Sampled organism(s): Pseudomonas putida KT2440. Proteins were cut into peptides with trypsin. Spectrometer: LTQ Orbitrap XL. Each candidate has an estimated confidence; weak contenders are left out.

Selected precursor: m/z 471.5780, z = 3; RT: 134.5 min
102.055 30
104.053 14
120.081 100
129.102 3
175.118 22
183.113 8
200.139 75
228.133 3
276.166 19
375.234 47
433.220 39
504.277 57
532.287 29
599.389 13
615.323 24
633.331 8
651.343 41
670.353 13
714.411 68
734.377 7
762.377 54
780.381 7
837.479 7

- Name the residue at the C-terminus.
  Arginine [R].

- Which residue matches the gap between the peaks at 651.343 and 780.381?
  A gap of 129.038 fits glutamate (E), residue mass 129.043.

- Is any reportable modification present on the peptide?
  The answer is no.

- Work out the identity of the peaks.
  imm(F) at 120.081, y(4) at 504.277, b(6) at 762.377, y(3) at 375.234, y(5) at 651.343, b(3) at 433.220, imm(E) at 102.055, b(4) at 532.287, b(5)-H2O at 615.323, y(1) at 175.118, y(2) at 276.166, b(5) at 633.331, y(6) at 780.381, a(6) at 734.377

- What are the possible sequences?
  RFEVTEFEVTR
Estimated confidence: 99%
Runners-up: none